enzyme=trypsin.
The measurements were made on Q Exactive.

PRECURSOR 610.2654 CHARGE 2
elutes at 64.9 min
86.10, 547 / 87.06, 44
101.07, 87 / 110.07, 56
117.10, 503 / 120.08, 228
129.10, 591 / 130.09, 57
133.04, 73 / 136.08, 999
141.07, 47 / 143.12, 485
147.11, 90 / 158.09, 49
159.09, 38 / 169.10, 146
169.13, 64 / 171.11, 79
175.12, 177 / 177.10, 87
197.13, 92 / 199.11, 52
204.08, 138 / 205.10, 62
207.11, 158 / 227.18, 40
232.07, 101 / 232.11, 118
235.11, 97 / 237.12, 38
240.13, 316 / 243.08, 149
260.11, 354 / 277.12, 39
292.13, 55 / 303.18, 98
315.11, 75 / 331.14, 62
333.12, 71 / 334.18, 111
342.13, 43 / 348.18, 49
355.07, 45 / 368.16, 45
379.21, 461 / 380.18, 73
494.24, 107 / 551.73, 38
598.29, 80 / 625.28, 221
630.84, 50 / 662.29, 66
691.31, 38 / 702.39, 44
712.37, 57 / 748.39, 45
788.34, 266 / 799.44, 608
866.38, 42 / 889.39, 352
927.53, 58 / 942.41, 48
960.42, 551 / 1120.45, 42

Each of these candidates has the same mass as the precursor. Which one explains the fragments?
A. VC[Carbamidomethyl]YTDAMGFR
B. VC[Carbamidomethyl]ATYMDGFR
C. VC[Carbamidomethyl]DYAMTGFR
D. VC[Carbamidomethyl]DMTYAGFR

B
Count the b and y ions that match: 5 for A, 10 for B, 5 for C and 5 for D.

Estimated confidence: near certain
Assigned peaks: Imm-F at 120.08, Imm-C(cam) at 133.04, Imm-Y at 136.08, y1-NH3 at 158.09, y1 at 175.12, int GF-CO at 177.10, int C[Carbamidomethyl]A-CO at 204.08, int GF at 205.10, int C[Carbamidomethyl]A at 232.07, a2 at 232.11, b2 at 260.11, int C[Carbamidomethyl]AT-H2O at 315.11, b3 at 331.14, int C[Carbamidomethyl]AT at 333.12, y3 at 379.21, y4 at 494.24, y9-H2O^2 at 551.73, y5 at 625.28, y6 at 788.34, y7 at 889.39, y8-H2O at 942.41, y8 at 960.42, y9 at 1120.45
Probably co-isolated: GIYAYGFEKPSAIQQR [z=3] - b2 at 171.11, y2 at 303.18, b3 at 334.18, y6 at 702.39, y7 at 799.44, y8 at 927.53